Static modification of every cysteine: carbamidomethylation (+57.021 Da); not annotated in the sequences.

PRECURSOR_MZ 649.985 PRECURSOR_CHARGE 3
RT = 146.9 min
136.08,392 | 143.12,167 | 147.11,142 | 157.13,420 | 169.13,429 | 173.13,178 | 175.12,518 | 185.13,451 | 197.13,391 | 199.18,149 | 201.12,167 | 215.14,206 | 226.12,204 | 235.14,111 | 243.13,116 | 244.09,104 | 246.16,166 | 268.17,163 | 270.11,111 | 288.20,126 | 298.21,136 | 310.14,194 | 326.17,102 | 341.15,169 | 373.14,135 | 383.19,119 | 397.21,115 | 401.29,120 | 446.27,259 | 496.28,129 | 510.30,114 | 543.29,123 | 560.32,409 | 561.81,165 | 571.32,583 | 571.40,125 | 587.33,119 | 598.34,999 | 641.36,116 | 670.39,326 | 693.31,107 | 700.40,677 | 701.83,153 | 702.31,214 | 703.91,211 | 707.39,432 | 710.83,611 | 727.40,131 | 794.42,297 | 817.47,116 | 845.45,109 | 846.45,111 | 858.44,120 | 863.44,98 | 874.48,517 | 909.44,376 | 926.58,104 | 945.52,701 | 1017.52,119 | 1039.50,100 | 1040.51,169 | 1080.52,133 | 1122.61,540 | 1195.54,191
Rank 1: ALLTEPQDGNN[+0.9840]SFNSLAR
Posterior probability: 95%
PTMs: deamidation on N11
Share of listed intensity explained: 33%
Cleavages seen: 11 of 17
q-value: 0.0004
Neutral mass: 1946.933 Da
Interpreted peaks:
  157.13 a2
  175.12 y1
  185.13 b2
  246.16 y2
  298.21 b3
  341.15 internal-PQD
  446.27 y4
  510.30 b5-H2O
  543.29 y5-NH3
  560.32 y5
  701.83 y13-H2O++
  702.31 y13-NH3++
  707.39 y6
  710.83 y13++
  794.42 y7
  909.44 y8
  1039.50 b10
  1195.54 y11

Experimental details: Experimental condition: organism: Synechococcus; treatment: cyanophage infection. Enzymatic digestion was performed using trypsin. Mass spectrometer: Q Exactive. Fragmentation method: HCD.